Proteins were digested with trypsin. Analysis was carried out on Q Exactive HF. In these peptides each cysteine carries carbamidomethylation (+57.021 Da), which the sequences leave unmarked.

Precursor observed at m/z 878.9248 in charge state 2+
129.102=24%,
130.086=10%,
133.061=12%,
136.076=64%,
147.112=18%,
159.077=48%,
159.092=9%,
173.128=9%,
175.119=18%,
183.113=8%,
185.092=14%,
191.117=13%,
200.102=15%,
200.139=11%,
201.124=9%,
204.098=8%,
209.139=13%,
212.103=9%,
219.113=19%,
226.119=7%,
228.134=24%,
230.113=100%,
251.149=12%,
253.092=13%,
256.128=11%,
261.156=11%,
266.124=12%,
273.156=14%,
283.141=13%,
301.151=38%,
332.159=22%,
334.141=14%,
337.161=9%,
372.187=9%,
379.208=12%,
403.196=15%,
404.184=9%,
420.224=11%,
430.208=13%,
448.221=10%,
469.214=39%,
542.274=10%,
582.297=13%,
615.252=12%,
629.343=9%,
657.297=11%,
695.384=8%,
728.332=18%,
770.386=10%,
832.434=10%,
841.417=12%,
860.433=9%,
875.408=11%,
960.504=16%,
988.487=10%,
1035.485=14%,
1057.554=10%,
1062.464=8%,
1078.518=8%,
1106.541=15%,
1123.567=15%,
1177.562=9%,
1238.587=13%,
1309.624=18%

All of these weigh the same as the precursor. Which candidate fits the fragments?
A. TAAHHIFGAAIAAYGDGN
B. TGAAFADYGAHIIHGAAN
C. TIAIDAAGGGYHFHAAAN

Result: B, TGAAFADYGAHIIHGAAN. The matched b and y ions number 1 for A, 16 for B and 2 for C.

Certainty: very high, 99%
Matched peaks: [(133.061, "y1"), (204.098, "y2"), (332.159, "y4"), (469.214, "y5"), (582.297, "y6"), (695.384, "y7"), (832.434, "y8"), (960.504, "y10"), (1123.567, "y11"), (1238.587, "y12"), (1309.624, "y13"), (159.077, "b2"), (230.113, "b3"), (301.151, "b4"), (448.221, "b5"), (1062.464, "b11"), (1106.541, "y11-17"), (212.103, "b3-18"), (283.141, "b4-18"), (430.208, "b5-18"), (273.156, "a4"), (420.224, "a5"), (191.117, "internal AF-28"), (200.102, "internal GAA"), (219.113, "internal AF"), (251.149, "internal HI"), (266.124, "internal GAH"), (334.141, "internal FAD"), (337.161, "internal HGAA"), (379.208, "internal GAHI"), (136.076, "Imm-Y")]